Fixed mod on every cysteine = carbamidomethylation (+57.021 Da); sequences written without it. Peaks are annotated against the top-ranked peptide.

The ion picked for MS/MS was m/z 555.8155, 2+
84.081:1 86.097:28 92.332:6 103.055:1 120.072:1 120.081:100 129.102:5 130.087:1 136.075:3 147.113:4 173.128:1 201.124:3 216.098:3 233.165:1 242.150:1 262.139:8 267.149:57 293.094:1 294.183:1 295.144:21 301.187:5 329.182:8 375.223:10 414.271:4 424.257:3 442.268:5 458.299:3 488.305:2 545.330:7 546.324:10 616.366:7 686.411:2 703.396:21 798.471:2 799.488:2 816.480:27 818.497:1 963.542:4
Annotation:
mz,ion
147.113,y1 +K
262.139,y2 +D
375.223,y3 +I
488.305,y4 +L
545.330,y5 +G
616.366,y6 +A
703.396,y7 +S
816.480,y8 +L
963.542,y9 +F
295.144,b2 +FF
129.102,y1-H2O
130.087,y1-NH3
798.471,y8-H2O
267.149,a2
173.128,internal LS-CO
201.124,internal LS
216.098,internal SAG
242.150,internal AGL
329.182,internal LSAG
84.081,Imm-K-NH3
86.097,Imm-L/I
120.081,Imm-F
Top candidate: FFLSAGLIDK - 99%
Matched intensity: 87% | Bond coverage: 9 of 9 | Protein match: Transmembrane protein 43 (Tmem43, Q9DBS1) | Protein's organism: Mus musculus | Observed mass: 1109.616 Da | Order taken from the database: none

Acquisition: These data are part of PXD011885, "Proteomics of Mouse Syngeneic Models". Species: Mus musculus. Recorded for this sample: strain: 4T1; tumor type: breast cancer; extract: membrane-enriched fraction. Digest: trypsin. Note that the data were acquired on Q Exactive with HCD fragmentation.